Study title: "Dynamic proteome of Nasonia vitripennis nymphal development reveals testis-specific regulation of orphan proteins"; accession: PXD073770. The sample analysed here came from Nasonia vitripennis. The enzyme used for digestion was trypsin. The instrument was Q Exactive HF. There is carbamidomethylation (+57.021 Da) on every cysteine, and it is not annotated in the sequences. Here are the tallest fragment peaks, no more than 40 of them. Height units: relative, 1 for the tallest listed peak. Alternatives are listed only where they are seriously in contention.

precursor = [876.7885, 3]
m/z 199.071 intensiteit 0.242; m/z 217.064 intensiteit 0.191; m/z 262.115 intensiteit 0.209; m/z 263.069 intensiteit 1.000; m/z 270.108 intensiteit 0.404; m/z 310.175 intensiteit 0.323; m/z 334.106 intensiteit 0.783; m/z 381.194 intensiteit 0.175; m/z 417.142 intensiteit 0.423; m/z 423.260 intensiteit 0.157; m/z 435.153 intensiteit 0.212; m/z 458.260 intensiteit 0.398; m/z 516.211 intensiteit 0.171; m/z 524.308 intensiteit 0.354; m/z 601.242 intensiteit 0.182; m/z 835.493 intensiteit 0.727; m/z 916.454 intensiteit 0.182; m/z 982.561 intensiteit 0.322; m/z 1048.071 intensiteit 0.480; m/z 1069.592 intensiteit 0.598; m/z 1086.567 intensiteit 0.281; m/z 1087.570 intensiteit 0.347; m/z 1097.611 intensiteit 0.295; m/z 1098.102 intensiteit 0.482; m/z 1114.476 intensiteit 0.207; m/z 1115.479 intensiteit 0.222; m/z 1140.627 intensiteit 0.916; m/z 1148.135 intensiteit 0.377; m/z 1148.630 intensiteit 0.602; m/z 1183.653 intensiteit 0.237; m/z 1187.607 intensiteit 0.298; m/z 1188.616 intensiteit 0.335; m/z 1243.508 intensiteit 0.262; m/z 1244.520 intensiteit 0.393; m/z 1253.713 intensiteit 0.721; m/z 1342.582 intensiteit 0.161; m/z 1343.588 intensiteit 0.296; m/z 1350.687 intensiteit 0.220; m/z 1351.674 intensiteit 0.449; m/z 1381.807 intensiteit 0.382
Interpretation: M[+15.9949]DATVNELEDIKIASFPTITLYK (very strong)
Modified residues: oxidation on M1
Calculated monoisotopic mass: 2627.3404 Da
Mass error: +1.2 ppm
Matched intensity: 65%
Bond coverage: 13 of 22
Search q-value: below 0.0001
What each peak is: {"199.07": "b2-CH4SO+", "263.07": "b2+", "270.11": "b3-CH4SO+", "310.18": "y2+", "334.11": "b3+", "417.14": "b4-H2O+", "423.26": "y3+", "435.15": "b4+", "516.21": "b5-H2O+", "524.31": "y4+", "835.49": "y7+", "982.56": "y8+", "1048.07": "y18++", "1069.59": "y9+", "1097.61": "y19++", "1140.63": "y10+", "1148.14": "y20++", "1148.63": "y20++ M+1", "1183.65": "y21++", "1253.71": "y11+", "1381.81": "y12+"}